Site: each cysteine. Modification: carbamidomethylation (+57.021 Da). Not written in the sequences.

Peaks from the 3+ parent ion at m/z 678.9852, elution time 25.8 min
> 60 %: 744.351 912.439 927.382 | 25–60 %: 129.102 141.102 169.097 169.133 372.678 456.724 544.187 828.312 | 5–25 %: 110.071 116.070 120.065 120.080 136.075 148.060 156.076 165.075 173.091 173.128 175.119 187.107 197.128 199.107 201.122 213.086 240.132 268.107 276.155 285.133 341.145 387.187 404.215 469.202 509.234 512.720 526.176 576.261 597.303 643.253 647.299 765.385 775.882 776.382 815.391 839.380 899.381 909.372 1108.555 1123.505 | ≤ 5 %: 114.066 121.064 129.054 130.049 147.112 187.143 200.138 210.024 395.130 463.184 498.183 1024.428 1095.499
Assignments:
148.060,y1 +E
276.155,y2 +K
404.215,y3 +Q
576.261,y5 +GD
647.299,y6 +A
744.351,y7 +P
372.678,y7(2+)
815.391,y8 +A
912.439,y9 +P
456.724,y9(2+)
1108.555,y11 +PV
285.133,b2 +FH
828.312,b7
927.382,b8 +V
1024.428,b9 +P
512.720,b9(2+)
1123.505,b10 +V
130.049,y1-18
387.187,y3-17
909.372,b8-18
899.381,a8
141.102,int(PA-28)
169.097,int(PA)
169.133,int(VP-28)
197.128,int(VP)
213.086,int(PD)
240.132,int(APA)
341.145,int(PAGD)
469.202,int(PAGDQ)
509.234,int(PAPAGD)
544.187,int(PDTDD)
643.253,int(PDTDDV)
110.071,immonium H
120.080,immonium F
Hits:
1. FHPDTDDVPVPAPAGDQKE | 99%
Chemical formula: C89H131N23O32 | Calculated monoisotopic mass: 2033.9330 Da | Intensity explained: 77% | Protein match: Nucleobindin-1 (NUCB1, Q02818) | Order taken from the database: F1-H2, P3-D7, G15-D16

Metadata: Species sampled: Homo sapiens. Sample conditions: material: urine; clinical group: healthy; extract: protein fraction (ultrafiltration retentate, digested); fraction: fraction 6; method: LC-MS/MS, Q Exactive. Which fragmentation method? HCD.